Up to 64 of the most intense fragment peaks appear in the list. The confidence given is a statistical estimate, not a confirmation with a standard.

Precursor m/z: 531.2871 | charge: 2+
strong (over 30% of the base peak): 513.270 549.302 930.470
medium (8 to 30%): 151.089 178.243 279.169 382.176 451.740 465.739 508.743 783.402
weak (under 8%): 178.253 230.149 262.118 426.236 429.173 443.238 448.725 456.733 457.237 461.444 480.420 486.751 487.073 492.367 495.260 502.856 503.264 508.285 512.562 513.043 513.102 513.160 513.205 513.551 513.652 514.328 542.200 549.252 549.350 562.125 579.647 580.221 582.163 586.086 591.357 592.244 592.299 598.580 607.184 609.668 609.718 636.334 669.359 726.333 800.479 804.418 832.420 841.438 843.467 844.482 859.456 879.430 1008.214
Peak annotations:
279.169 y2
426.236 y3
513.270 y4
669.359 y6
832.420 y7
230.149 b2
549.302 b5
636.334 b6
783.402 b7
930.470 b8
465.739 b8++
495.260 y4-H2O
456.733 b8-H2O++
382.176 internal SFF
Best match: KTYGVSFFL [firm, 99%]
Modifications: none; Chemical formula: C53H76N10O13; Calculated mass: 1060.5593 Da; Mass error: +0.3 ppm; Cleavages seen: 6 of 8; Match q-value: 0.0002; From protein: Talin-1 (TLN1, Q9Y490); Taxon: Homo sapiens

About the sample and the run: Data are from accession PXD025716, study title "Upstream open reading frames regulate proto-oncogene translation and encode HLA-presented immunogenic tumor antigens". Organism of origin: Homo sapiens. No protease was used to prepare these peptides. Peptides were fragmented with CID.